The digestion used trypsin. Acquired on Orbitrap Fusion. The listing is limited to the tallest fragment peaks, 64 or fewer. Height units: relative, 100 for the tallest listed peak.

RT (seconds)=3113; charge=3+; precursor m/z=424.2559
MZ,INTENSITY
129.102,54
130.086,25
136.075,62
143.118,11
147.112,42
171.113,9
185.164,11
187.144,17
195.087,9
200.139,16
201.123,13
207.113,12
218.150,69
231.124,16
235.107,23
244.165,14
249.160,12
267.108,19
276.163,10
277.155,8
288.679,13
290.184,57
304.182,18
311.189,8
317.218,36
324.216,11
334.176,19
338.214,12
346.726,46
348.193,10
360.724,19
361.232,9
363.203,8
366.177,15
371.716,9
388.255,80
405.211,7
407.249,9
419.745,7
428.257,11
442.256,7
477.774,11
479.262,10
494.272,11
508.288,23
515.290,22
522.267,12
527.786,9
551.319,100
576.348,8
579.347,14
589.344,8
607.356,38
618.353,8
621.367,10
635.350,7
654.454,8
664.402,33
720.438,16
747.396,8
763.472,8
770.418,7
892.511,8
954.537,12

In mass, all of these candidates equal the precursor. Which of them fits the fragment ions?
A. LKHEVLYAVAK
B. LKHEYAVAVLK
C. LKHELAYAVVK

The answer is A, LKHEVLYAVAK. Number of matched b and y ions: 18 for A, 6 for B and 9 for C.

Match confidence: 99%
Labelled peaks: y1 147.112, y2 218.150, y3 317.218, y4 388.255, y5 551.319, y5++ 276.163, y6 664.402, y7 763.472, y8 892.511, y9++ 515.290, b4 508.288, b5 607.356, b5++ 304.182, b6 720.438, b6++ 360.724, b7++ 442.256, b8 954.537, b8++ 477.774, y1-H2O 129.102, y1-NH3 130.086, y2-H2O 200.139, y2-NH3 201.123, b3-H2O 361.232, b5-H2O 589.344, int(AV-CO) 143.118, int(AV) 171.113, int(YA-CO) 207.113, int(YA) 235.107, int(LY-CO) 249.160, int(HE) 267.108, int(LY) 277.155, int(YAV) 334.176, int(LYA) 348.193, int(HEV) 366.177, int(YAVA) 405.211, int(HEVL) 479.262, int(KHEV) 494.272, immonium Y 136.075